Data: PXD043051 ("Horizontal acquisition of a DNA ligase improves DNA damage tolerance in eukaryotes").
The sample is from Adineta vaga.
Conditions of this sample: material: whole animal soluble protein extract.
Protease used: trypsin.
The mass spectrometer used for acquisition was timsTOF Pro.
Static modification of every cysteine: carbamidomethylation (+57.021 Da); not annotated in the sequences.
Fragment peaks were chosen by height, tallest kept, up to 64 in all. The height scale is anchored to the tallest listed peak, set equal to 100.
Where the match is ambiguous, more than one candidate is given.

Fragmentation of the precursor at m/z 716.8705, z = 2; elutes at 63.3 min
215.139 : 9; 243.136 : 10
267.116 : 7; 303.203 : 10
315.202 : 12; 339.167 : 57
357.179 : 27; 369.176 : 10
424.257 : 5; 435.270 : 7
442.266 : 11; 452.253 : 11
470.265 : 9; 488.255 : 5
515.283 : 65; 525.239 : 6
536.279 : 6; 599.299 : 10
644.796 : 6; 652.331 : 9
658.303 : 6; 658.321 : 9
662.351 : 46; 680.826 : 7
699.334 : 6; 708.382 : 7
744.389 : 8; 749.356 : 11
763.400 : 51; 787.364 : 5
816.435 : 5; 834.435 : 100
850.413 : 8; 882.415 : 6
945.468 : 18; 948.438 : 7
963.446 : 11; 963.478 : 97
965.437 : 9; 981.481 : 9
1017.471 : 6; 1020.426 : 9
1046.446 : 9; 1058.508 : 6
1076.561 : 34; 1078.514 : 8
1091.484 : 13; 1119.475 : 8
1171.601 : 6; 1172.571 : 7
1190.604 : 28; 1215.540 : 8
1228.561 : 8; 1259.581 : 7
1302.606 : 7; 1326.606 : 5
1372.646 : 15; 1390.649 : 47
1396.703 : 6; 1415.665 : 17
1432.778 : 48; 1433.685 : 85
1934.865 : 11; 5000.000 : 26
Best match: EINLEATFPDGVK
Assignment confidence: confident, 99%
Mods: none; Molecular formula: C64H101N15O22; Precursor mass error: +1.3 ppm; Intensity explained: 54%; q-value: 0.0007; Neutral mass: 1431.726 Da; Order taken from the database: E1-I2, P9-D10, G11-K13
Fragment annotation:
215.139 : 9 a2; 243.136 : 10 b2
267.116 : 7 n/a; 303.203 : 10 y3
315.202 : 12 n/a; 339.167 : 57 b3-H2O
357.179 : 27 b3; 369.176 : 10 internal PDGV
424.257 : 5 n/a; 435.270 : 7 n/a
442.266 : 11 a4; 452.253 : 11 b4-H2O
470.265 : 9 b4; 488.255 : 5 n/a
515.283 : 65 y5; 525.239 : 6 n/a
536.279 : 6 n/a; 599.299 : 10 b5
644.796 : 6 n/a; 652.331 : 9 b6-H2O
658.303 : 6 n/a; 658.321 : 9 n/a
662.351 : 46 y6; 680.826 : 7 n/a
699.334 : 6 n/a; 708.382 : 7 n/a
744.389 : 8 n/a; 749.356 : 11 n/a
763.400 : 51 y7; 787.364 : 5 n/a
816.435 : 5 y8-H2O; 834.435 : 100 y8
850.413 : 8 n/a; 882.415 : 6 n/a
945.468 : 18 y9-H2O; 948.438 : 7 n/a
963.446 : 11 n/a; 963.478 : 97 y9
965.437 : 9 n/a; 981.481 : 9 n/a
1017.471 : 6 n/a; 1020.426 : 9 n/a
1046.446 : 9 n/a; 1058.508 : 6 n/a
1076.561 : 34 y10; 1078.514 : 8 n/a
1091.484 : 13 n/a; 1119.475 : 8 n/a
1171.601 : 6 n/a; 1172.571 : 7 n/a
1190.604 : 28 y11; 1215.540 : 8 n/a
1228.561 : 8 n/a; 1259.581 : 7 n/a
1302.606 : 7 n/a; 1326.606 : 5 n/a
1372.646 : 15 n/a; 1390.649 : 47 n/a
1396.703 : 6 n/a; 1415.665 : 17 n/a
1432.778 : 48 n/a; 1433.685 : 85 n/a
1934.865 : 11 n/a; 5000.000 : 26 n/a